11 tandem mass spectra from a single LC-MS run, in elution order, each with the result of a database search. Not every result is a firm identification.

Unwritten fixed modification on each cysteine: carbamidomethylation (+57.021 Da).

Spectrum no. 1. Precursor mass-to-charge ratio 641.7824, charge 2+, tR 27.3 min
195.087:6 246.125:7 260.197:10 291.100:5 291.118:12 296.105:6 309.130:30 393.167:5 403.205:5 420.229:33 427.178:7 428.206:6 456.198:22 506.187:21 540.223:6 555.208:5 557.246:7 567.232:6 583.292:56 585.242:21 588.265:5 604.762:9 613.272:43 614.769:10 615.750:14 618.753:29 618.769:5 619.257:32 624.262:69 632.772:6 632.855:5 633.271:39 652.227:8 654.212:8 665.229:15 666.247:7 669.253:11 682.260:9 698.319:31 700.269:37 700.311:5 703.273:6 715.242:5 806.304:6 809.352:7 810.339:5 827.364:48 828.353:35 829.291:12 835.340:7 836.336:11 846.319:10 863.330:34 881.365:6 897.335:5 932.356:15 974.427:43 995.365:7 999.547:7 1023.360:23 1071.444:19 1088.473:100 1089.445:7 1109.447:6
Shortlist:
1) GHNFEDYCLK (99%)
Modified residues: only the fixed ones
Interpreted peaks: [(195.087, "b2"), (260.197, "y2"), (291.118, "b3-H2O"), (309.130, "b3"), (403.205, "y3-NH3"), (420.229, "y3"), (428.206, "a4"), (456.198, "b4"), (506.187, "internal NFED"), (555.208, "internal FEDY"), (557.246, "a5"), (567.232, "b5-H2O"), (583.292, "y4"), (585.242, "b5"), (604.762, "y9-NH3^2+"), (613.272, "y9^2+"), (632.772, "precursor-H2O^2+"), (633.271, "precursor-NH3^2+"), (682.260, "b6-H2O"), (698.319, "y5"), (700.269, "b6"), (809.352, "y6-H2O"), (810.339, "y6-NH3"), (827.364, "y6"), (835.340, "a7"), (863.330, "b7"), (974.427, "y7"), (995.365, "a8"), (1023.360, "b8"), (1071.444, "y8-NH3"), (1088.473, "y8")]

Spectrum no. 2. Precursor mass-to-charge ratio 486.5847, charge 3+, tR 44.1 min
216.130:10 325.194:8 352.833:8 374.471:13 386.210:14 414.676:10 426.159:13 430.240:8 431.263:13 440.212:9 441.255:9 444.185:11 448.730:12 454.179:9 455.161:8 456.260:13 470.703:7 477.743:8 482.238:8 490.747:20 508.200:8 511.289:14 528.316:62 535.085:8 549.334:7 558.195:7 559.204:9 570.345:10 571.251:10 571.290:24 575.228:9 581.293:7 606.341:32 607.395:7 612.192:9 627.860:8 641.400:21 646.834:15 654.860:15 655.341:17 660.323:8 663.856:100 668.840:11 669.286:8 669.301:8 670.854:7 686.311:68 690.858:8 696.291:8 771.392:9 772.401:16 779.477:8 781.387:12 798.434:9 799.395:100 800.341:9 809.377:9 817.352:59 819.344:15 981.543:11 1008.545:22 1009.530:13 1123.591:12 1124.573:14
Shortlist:
1) MDDGRIEIPLNGK (99%)
Modified residues: none
Interpreted peaks: [(431.263, "y4"), (444.185, "internal DDGR"), (456.260, "internal GRIE"), (511.289, "y5-NH3"), (528.316, "y5"), (558.195, "b5-NH3"), (575.228, "b5"), (606.341, "y11^2+"), (641.400, "y6"), (655.341, "y12-NH3^2+"), (663.856, "y12^2+"), (817.352, "b7")]

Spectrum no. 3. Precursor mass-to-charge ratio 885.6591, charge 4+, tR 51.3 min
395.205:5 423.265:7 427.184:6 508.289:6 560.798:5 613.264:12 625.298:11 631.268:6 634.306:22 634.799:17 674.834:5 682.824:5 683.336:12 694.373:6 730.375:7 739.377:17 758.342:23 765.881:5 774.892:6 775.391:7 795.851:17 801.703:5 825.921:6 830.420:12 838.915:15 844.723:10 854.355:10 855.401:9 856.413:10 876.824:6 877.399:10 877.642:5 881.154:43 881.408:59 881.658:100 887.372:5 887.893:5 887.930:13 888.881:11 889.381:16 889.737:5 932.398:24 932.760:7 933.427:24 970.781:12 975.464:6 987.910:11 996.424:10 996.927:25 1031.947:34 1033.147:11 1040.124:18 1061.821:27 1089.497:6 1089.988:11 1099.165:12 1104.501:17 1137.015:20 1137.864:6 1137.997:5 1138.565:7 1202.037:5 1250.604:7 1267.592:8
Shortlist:
1) EVESWIHEKEPIAQSADYGRDEDSCNALYK (90%)
Modified residues: only the fixed ones
Interpreted peaks: [(395.205, "internal HEK"), (423.265, "y3"), (427.184, "b4-H2O"), (508.289, "internal IHEK"), (613.264, "b5-H2O"), (625.298, "b10-H2O^2+"), (631.268, "b5"), (634.306, "b10^2+"), (682.824, "b11^2+"), (730.375, "b12-H2O^2+"), (739.377, "b12^2+"), (758.342, "y20^3+"), (765.881, "b13-H2O^2+"), (774.892, "b13^2+"), (775.391, "b13^2+ isotope"), (795.851, "y13^2+"), (830.420, "b14-NH3^2+"), (838.915, "b14^2+"), (855.401, "y7"), (881.154, "precursor-H2O^4+"), (881.408, "b7"), (888.881, "y15^2+"), (889.381, "y15^2+ isotope"), (932.398, "y16^2+"), (932.760, "y24^3+"), (975.464, "b17^2+"), (987.910, "y17-NH3^2+"), (996.424, "y17^2+"), (1031.947, "y18^2+"), (1104.501, "y28^3+"), (1137.015, "y20^2+"), (1138.565, "b9"), (1267.592, "b10")]

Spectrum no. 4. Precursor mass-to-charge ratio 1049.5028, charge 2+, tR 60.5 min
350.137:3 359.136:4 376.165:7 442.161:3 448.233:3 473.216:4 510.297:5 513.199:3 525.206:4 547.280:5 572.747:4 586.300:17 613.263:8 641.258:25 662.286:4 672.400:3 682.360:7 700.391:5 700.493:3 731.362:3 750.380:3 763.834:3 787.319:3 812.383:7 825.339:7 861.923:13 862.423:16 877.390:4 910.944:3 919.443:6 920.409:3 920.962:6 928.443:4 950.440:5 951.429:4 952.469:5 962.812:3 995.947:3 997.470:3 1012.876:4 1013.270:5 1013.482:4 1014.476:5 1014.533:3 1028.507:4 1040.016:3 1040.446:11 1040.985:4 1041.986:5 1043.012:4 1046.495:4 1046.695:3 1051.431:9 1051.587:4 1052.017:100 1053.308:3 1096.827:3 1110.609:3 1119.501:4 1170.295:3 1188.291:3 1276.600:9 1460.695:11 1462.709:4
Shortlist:
1) NFNPLLGETYECIREDK (90%)
Modified residues: only the fixed ones
Interpreted peaks: [(359.136, "b3-NH3"), (376.165, "b3"), (473.216, "b4"), (547.280, "y4"), (586.300, "b5"), (682.360, "b6-NH3"), (861.923, "y14^2+"), (862.423, "y14^2+ isotope"), (1040.985, "precursor-NH3^2+")]

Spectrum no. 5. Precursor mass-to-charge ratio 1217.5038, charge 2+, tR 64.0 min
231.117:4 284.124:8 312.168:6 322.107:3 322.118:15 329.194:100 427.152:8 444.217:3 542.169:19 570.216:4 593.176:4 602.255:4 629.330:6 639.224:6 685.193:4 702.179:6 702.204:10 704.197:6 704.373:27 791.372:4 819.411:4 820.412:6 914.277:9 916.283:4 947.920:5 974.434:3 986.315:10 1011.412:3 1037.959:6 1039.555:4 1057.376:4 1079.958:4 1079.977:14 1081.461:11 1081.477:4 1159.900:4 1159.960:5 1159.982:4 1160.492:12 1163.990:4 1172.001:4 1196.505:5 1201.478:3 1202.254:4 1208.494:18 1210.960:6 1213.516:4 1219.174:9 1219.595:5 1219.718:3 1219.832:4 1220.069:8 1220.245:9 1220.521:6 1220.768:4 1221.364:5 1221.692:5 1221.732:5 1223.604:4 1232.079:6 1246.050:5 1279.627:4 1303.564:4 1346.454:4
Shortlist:
1) DCHECPDAAQCGTLDFLDPGR (90%)
Modified residues: only the fixed ones
Interpreted peaks: [(284.124, "internal PDA"), (312.168, "y3-NH3"), (329.194, "y3"), (444.217, "y4"), (542.169, "b4"), (702.204, "b5"), (704.373, "y6"), (819.411, "y7"), (914.277, "b7"), (1079.977, "y19^2+"), (1159.982, "y20^2+"), (1208.494, "precursor-H2O^2+")]

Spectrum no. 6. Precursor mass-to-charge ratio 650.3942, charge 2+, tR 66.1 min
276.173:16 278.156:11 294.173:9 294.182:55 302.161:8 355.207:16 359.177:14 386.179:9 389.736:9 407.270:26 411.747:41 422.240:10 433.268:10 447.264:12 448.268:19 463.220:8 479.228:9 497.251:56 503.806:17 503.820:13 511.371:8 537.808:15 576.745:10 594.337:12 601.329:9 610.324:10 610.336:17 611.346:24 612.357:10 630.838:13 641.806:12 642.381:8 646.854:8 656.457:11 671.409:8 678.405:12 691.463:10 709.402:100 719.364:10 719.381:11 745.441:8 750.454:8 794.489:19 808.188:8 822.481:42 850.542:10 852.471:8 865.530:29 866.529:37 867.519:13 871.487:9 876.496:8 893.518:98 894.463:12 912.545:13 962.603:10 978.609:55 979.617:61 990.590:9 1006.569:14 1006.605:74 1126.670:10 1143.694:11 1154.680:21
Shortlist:
1) RQPDIVLALFK (99%)
Modified residues: none
Interpreted peaks: [(276.173, "y2-H2O"), (294.182, "y2"), (355.207, "b6^2+"), (407.270, "y3"), (411.747, "b7^2+"), (447.264, "b8^2+"), (479.228, "b4-H2O"), (497.251, "b4"), (503.806, "b9^2+"), (610.336, "b5"), (709.402, "b6"), (794.489, "a7"), (822.481, "b7"), (865.530, "a8"), (876.496, "b8-NH3"), (893.518, "b8"), (978.609, "a9"), (979.617, "a9 isotope"), (1006.605, "b9"), (1126.670, "y10-NH3"), (1143.694, "y10")]

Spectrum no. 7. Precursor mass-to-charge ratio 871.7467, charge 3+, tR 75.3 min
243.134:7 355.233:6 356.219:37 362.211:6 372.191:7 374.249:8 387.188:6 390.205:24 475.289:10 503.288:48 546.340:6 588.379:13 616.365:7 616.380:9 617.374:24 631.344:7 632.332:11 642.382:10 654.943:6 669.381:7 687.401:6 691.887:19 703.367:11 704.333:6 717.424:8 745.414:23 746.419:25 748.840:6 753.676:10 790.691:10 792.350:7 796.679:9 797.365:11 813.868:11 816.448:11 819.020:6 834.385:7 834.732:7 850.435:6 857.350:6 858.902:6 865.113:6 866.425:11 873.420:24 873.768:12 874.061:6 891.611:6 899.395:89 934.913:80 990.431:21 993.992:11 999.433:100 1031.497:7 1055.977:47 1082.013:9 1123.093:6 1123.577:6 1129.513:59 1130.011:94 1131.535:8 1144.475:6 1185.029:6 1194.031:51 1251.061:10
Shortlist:
1) LLEFLEAGNMDDLYTYCHRPR (90%)
Modified residues: only the fixed ones
Interpreted peaks: [(243.134, "internal LE"), (356.219, "b3"), (372.191, "internal LEF-H2O"), (390.205, "internal LEF"), (475.289, "a4"), (503.288, "b4"), (588.379, "a5"), (616.365, "b5"), (717.424, "a6"), (745.414, "b6"), (813.868, "y12^2+"), (816.448, "b7"), (899.395, "y14^2+"), (934.913, "y15^2+"), (990.431, "y16-H2O^2+"), (999.433, "y16^2+"), (1055.977, "y17^2+"), (1129.513, "y18^2+"), (1130.011, "y18^2+ isotope"), (1185.029, "y19-H2O^2+"), (1194.031, "y19^2+")]

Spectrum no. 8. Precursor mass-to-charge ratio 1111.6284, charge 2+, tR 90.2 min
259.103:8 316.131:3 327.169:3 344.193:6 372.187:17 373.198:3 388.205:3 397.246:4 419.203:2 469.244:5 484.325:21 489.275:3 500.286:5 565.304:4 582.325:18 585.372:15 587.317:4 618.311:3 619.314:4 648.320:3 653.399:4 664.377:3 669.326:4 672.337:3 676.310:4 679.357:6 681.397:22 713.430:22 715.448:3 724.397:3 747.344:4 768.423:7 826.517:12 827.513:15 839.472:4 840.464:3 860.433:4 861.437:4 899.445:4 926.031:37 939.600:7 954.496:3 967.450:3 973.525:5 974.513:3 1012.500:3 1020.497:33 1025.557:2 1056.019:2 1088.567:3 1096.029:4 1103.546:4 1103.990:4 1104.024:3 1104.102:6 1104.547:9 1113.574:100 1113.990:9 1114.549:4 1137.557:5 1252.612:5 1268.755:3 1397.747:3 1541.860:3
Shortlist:
1) SGNIPIVSADSELLLQTPVLR (99%)
Modified residues: none
Interpreted peaks: [(259.103, "b3"), (327.169, "internal QTP"), (344.193, "a4"), (372.187, "b4"), (397.246, "internal PIVS"), (469.244, "b5"), (484.325, "y4"), (565.304, "b6-NH3"), (582.325, "b6"), (585.372, "y5"), (653.399, "a7"), (664.377, "b7-NH3"), (681.397, "b7"), (713.430, "y6"), (768.423, "b8"), (826.517, "y7"), (839.472, "b9"), (926.031, "y17^2+"), (939.600, "y8"), (954.496, "b10"), (1268.755, "y11"), (1541.860, "y14")]

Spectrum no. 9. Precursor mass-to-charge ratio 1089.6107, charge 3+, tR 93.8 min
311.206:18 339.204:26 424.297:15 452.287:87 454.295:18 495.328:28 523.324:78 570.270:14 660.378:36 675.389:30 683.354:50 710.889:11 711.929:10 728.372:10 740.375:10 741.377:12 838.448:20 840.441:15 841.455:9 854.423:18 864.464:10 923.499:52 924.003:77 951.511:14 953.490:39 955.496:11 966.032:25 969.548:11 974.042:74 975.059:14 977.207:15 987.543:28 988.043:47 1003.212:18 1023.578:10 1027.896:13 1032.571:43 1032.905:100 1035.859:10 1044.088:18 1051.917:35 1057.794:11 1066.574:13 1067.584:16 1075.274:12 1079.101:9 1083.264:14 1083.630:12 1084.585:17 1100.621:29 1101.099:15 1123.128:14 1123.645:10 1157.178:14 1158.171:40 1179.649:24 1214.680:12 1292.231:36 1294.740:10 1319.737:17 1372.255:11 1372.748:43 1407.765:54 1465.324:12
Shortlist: unknown

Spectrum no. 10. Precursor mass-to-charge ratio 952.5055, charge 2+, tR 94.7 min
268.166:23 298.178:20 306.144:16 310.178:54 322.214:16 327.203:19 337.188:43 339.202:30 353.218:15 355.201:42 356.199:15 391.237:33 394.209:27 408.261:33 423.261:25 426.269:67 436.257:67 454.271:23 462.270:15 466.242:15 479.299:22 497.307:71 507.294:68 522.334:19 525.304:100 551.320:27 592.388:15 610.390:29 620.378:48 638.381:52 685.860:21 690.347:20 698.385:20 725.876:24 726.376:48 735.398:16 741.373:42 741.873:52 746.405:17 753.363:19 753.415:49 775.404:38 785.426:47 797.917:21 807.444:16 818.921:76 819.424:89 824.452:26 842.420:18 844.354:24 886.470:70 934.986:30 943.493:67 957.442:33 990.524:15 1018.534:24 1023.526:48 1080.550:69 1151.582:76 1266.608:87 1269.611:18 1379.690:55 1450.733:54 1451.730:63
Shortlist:
1) GPIKEIDLDRDDGGIYK (90%)
Modified residues: none
Interpreted peaks: [(268.166, "b3"), (310.178, "y2"), (423.261, "y3"), (462.270, "y4-H2O"), (497.307, "a5"), (507.294, "b5-H2O"), (525.304, "b5"), (620.378, "b6-H2O"), (638.381, "b6"), (690.347, "y12^2+"), (735.398, "b7-H2O"), (741.373, "b14^2+"), (741.873, "b14^2+ isotope"), (753.415, "b7"), (797.917, "b15^2+"), (818.921, "y14^2+"), (819.424, "y14^2+ isotope"), (943.493, "precursor-H2O^2+"), (1151.582, "y10"), (1266.608, "y11"), (1379.690, "y12")]

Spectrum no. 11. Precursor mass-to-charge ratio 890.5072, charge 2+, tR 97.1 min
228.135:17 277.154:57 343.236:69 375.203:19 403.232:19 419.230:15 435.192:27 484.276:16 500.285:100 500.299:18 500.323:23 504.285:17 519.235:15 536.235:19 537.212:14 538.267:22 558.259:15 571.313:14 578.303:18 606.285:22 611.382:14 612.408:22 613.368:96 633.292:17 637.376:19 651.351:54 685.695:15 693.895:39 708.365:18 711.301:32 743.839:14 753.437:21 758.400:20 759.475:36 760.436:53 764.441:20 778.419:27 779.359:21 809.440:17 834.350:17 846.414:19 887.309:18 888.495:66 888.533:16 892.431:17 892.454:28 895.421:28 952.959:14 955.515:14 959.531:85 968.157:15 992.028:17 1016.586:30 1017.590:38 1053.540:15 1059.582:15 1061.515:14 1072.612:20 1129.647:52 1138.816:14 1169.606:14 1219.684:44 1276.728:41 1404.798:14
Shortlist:
1) LYVQFIEQFLGVPVK (99%)
Modified residues: none
Interpreted peaks: [(277.154, "b2"), (343.236, "y3"), (375.203, "internal VQF"), (500.285, "y9-NH3^2+"), (504.285, "b4"), (538.267, "internal YVQF"), (612.408, "y6"), (651.351, "b5"), (693.895, "y12-H2O^2+"), (759.475, "y7"), (764.441, "b6"), (1016.586, "y9"), (1129.647, "y10"), (1276.728, "y11"), (1404.798, "y12")]

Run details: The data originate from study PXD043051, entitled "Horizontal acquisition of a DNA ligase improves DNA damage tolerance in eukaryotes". Sampled organism(s): Adineta vaga. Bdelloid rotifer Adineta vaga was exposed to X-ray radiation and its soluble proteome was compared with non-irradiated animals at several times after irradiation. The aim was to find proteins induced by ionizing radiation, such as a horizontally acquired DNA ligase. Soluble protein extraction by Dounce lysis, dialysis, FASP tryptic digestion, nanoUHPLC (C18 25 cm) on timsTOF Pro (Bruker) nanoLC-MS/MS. Sample conditions: material: whole animal soluble protein extract. Digestion: trypsin. For these measurements the instrument was timsTOF Pro.